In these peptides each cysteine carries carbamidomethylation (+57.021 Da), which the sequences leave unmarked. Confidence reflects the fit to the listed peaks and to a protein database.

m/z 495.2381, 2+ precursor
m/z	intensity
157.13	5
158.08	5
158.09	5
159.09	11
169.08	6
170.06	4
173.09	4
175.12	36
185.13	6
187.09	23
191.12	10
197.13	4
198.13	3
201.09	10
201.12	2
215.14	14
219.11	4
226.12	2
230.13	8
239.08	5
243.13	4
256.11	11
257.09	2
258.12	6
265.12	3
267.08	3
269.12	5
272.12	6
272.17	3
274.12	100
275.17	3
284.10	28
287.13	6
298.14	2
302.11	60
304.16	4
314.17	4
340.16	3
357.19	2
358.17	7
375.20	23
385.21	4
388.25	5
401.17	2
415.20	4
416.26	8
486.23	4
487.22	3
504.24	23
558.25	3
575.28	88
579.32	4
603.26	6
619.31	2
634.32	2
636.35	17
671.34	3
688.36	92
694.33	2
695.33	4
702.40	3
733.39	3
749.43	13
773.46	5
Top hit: DWLAEAER
Assignment confidence: 99%
Modified residues: none; Chemical formula: C43H64N12O15; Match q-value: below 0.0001; Protein match: Pyridoxine/pyridoxamine 5'-phosphate oxidase (pdxH, Q5LRI7); Position in protein: 19-26; Neutral mass: 988.462 Da
Peaks accounted for:
157.13  int. LA-CO
158.09  y1-NH3
159.09  immonium W
173.09  int. AE-CO
175.12  y1
185.13  int. LA
201.09  int. AE
272.12  int. AEA
274.12  a2
284.10  b2-H2O
287.13  y2-NH3
302.11  b2
304.16  y2
314.17  int. LAE
357.19  y3-H2O
358.17  y3-NH3
375.20  y3
385.21  int. LAEA
401.17  int. AEAE
415.20  b3
486.23  b4
504.24  y4
558.25  y5-NH3
575.28  y5
671.34  y6-NH3
688.36  y6

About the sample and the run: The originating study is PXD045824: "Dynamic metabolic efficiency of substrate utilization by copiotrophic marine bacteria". Organisms in this study: Alteromonas macleodii and Ruegeria pomeroyi DSS-3. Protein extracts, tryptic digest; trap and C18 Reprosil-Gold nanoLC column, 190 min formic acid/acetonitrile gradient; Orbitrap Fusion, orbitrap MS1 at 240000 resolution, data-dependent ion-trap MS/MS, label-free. Sample conditions: strain: DSS-3; material: cells; medium: glucose + acetate. Proteins were cut into peptides with trypsin. Instrument for these spectra: Orbitrap Fusion.